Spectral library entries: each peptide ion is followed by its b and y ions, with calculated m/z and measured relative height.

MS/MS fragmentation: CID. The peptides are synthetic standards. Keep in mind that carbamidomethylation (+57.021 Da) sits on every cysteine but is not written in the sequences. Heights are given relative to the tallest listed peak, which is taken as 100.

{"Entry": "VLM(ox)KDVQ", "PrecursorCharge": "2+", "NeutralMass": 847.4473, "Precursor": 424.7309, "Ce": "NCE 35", "peaks": [[147.076, 10, "y1"], [213.160, 28, "b2"], [246.145, 3, "y2"], [318.655, 3, "y5++"], [351.696, 2, "b6++"], [360.195, 8, "b3"], [361.172, 1, "y3"], [375.197, 30, "y6++"], [489.267, 16, "y4"], [603.317, 4, "b5"], [636.302, 100, "y5"], [702.385, 24, "b6"], [749.386, 5, "y6"]]}

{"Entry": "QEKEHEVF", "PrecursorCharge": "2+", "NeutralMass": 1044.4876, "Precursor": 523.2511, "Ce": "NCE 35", "peaks": [[166.086, 1, "y1"], [265.155, 2, "y2"], [440.712, 8, "b7++"], [515.246, 100, "b4"]]}

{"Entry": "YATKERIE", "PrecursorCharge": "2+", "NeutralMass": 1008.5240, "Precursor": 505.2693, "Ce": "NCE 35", "peaks": [[235.108, 17, "b2"], [261.145, 3, "y2"], [336.155, 7, "b3"], [337.695, 16, "y5++"], [375.201, 15, "b6++"], [388.219, 80, "y6++"], [417.246, 32, "y3"], [423.738, 100, "y7++"], [431.743, 26, "b7++"], [464.250, 2, "b4"], [546.288, 53, "y4"], [593.293, 4, "b5"], [674.383, 24, "y5"], [749.394, 3, "b6"], [775.431, 43, "y6"], [846.468, 5, "y7"], [862.478, 2, "b7"]]}

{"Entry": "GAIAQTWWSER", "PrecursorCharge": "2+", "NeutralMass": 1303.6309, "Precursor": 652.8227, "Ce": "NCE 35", "peaks": [[242.150, 21, "b3"], [304.162, 25, "y2"], [313.187, 36, "b4"], [391.194, 96, "y3"], [441.246, 25, "b5"], [496.733, 11, "y7++"], [532.251, 32, "y8++"], [542.293, 39, "b6"], [577.273, 100, "y4"], [588.793, 79, "y9++"], [624.312, 36, "y10++"], [728.373, 36, "b7"], [763.352, 86, "y5"], [864.400, 96, "y6"], [914.452, 68, "b8"], [992.458, 57, "y7"], [1001.484, 14, "b9"], [1063.496, 57, "y8"], [1130.526, 11, "b10"]]}

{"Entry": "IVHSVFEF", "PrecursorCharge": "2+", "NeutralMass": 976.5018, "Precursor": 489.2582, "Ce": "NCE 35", "peaks": [[166.086, 38, "y1"], [295.129, 7, "y2"], [342.197, 2, "b6++"], [350.219, 4, "b3"], [406.719, 22, "b7++"], [432.716, 5, "y7++"], [437.251, 2, "b4"], [442.197, 8, "y3"], [536.319, 9, "b5"], [628.298, 1, "y5"], [683.388, 32, "b6"], [765.357, 2, "y6"], [812.430, 100, "b7"]]}

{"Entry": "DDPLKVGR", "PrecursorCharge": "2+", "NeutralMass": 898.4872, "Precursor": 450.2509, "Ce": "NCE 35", "peaks": [[175.119, 1, "y1"], [231.061, 1, "b2"], [232.140, 3, "y2"], [328.114, 2, "b3"], [331.209, 8, "y3"], [335.224, 100, "y6++"], [392.737, 20, "y7++"], [441.198, 24, "b4"], [459.304, 11, "y4"], [572.388, 4, "y5"], [669.441, 5, "y6"]]}

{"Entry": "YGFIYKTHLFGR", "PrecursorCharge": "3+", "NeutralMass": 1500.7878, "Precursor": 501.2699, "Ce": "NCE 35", "peaks": [[221.092, 17, "b2"], [232.140, 3, "y2"], [246.650, 3, "y4++"], [315.180, 6, "y5++"], [365.703, 6, "y6++"], [368.160, 26, "b3"], [379.209, 32, "y3"], [429.751, 11, "y7++"], [481.245, 8, "b4"], [492.293, 34, "y4"], [505.758, 2, "b8++"], [511.283, 38, "y8++"], [562.300, 12, "b9++"], [567.825, 100, "y9++"], [629.352, 10, "y5"], [635.835, 2, "b10++"], [641.359, 89, "y10++"], [644.308, 4, "b5"], [669.870, 93, "y11++"], [730.399, 16, "y6"], [858.494, 2, "y7"], [873.451, 2, "b7"], [1010.509, 2, "b8"]]}